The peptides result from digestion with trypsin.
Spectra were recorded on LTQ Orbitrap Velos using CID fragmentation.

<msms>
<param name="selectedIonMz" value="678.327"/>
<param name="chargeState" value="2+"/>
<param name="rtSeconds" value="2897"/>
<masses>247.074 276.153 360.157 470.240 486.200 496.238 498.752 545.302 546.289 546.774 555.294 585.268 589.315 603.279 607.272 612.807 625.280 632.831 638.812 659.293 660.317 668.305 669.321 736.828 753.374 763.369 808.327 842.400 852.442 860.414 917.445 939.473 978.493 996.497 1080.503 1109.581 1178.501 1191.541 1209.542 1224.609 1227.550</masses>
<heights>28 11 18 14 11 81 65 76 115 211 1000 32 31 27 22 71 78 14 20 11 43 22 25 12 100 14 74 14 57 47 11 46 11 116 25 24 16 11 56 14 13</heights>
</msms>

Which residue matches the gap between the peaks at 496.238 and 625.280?
The observed gap, 129.042, agrees with the residue mass of glutamate (E), 129.043.

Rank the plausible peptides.
1. MDLGSVKEGYEK	99%

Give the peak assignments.
276.153: y2, 496.238: y4, 625.280: y5, 753.374: y6, 852.442: y7, 939.473: y8, 470.240: y8++, 996.497: y9, 498.752: y9++, 1109.581: y10, 555.294: y10++, 1224.609: y11, 612.807: y11++, 247.074: b2, 360.157: b3, 603.279: b6, 860.414: b8, 917.445: b9, 1080.503: b10, 1209.542: b11, 607.272: y5-H2O, 978.493: y9-H2O, 546.289: y10-H2O++, 486.200: b5-H2O, 585.268: b6-H2O, 842.400: b8-H2O, 1191.541: b11-H2O, 669.321: parent-H2O++

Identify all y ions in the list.
y2, y4, y5, y6, y7, y8, y9, y10 and y11.

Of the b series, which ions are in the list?
b2, b3, b6, b8, b9, b10 and b11.

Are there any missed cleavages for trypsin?
1 missed, following K7.

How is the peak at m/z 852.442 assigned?
m/z 852.442 is due to y7, that is, the last 7 residues (VKEGYEK), charge 1+.